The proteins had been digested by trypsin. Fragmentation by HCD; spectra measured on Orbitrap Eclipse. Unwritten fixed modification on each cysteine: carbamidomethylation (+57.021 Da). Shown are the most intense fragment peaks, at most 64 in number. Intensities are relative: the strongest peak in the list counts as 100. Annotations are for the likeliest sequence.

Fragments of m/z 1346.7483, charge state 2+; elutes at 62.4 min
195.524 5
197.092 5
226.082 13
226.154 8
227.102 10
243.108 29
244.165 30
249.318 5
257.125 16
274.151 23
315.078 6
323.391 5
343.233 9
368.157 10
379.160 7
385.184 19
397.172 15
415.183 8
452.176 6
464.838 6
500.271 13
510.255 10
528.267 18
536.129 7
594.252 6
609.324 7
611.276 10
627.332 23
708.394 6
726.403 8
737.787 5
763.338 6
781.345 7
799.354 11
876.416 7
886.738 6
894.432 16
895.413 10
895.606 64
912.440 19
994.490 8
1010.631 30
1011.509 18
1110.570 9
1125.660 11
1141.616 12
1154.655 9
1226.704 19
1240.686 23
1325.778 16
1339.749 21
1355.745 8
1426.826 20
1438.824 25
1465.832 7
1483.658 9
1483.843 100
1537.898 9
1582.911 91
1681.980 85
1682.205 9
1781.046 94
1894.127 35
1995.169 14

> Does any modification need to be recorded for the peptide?
No reportable modification.

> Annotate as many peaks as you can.
1483.843 → y14
1781.046 → y17
1582.911 → y15
1681.980 → y16
895.606 → y8
1894.127 → y18
244.165 → y2
1010.631 → y9
243.108 → internal NQ
627.332 → internal PESTIV
1426.826 → y13
912.440 → b9
1226.704 → y11
385.184 → b4
528.267 → internal PESTI
1011.509 → b10
1325.778 → y12
257.125 → b3
894.432 → b9-H2O
1995.169 → y19
799.354 → b8
1125.660 → y10
368.157 → b4-NH3
611.276 → b6
895.413 → b9-NH3
227.102 → internal PE
1154.655 → y22++
343.233 → y3
1110.570 → b11
415.183 → internal PEST
226.154 → y2-H2O
994.490 → b10-NH3
1465.832 → y14-H2O
781.345 → b8-H2O
594.252 → b6-NH3

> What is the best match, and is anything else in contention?
1) AANQPESTIVVVGTVTDDARLLVVPK	high